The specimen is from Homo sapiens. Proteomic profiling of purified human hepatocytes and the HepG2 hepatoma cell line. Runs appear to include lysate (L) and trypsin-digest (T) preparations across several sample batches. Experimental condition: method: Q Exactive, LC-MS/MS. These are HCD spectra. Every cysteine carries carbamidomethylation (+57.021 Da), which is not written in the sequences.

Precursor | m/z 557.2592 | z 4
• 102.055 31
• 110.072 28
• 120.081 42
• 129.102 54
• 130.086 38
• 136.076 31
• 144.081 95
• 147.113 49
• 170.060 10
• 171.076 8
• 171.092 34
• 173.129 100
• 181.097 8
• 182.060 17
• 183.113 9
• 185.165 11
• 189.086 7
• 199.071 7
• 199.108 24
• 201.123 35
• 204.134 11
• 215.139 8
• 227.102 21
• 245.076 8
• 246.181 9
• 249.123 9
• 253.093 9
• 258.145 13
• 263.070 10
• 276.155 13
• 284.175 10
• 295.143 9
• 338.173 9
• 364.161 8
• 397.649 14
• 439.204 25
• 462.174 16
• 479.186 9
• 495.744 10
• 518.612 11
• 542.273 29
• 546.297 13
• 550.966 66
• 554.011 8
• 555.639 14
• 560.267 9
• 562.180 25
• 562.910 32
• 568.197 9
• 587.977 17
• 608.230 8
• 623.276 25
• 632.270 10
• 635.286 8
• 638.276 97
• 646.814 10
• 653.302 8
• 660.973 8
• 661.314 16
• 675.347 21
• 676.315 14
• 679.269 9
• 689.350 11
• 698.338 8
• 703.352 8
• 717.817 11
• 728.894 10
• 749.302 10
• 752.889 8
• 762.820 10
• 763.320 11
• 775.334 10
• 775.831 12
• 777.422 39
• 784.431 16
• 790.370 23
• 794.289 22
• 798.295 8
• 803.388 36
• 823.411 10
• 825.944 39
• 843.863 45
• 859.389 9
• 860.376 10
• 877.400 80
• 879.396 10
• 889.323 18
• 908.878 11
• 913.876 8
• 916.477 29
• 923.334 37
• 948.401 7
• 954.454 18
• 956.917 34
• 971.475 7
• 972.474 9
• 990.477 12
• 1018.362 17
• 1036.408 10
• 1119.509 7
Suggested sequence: ISIPEHDEADEISDENREK
Estimated confidence: confident, 99%
Next best: none close
Mods: none | Chemical formula: C91H144N26O39 | Monoisotopic mass: 2225.0084 Da | Share of listed intensity explained: 44% | Species: Homo sapiens | Observed mass: 2225.008 Da | Order not fixed by the main ion series: I1-S2, P4-E5, A9-D10, N16-R17
Annotation: 102.055 is immonium E, 110.072 is immonium H, 129.102 is y1-H2O, 130.086 is y1-NH3, 147.113 is y1, 173.129 is a2, 183.113 is b2-H2O, 201.123 is b2, 258.145 is y2-H2O, 276.155 is y2, 338.173 is y5++, 364.161 is int PEH, 439.204 is y7++, 479.186 is int PEHD, 495.744 is y8++, 546.297 is y4, 560.267 is y9++, 562.910 is y14+++, 608.230 is int PEHDE, 638.276 is y16+++, 653.302 is y11++, 675.347 is y5, 679.269 is int PEHDEA, 717.817 is y12++, 775.334 is y13++, 775.831 is y13++ 13C, 790.370 is y6, 843.863 is y14++, 859.389 is y7-H2O, 860.376 is y7-NH3, 877.400 is y7, 948.401 is y16-NH3++, 956.917 is y16++, 972.474 is y8-H2O, 990.477 is y8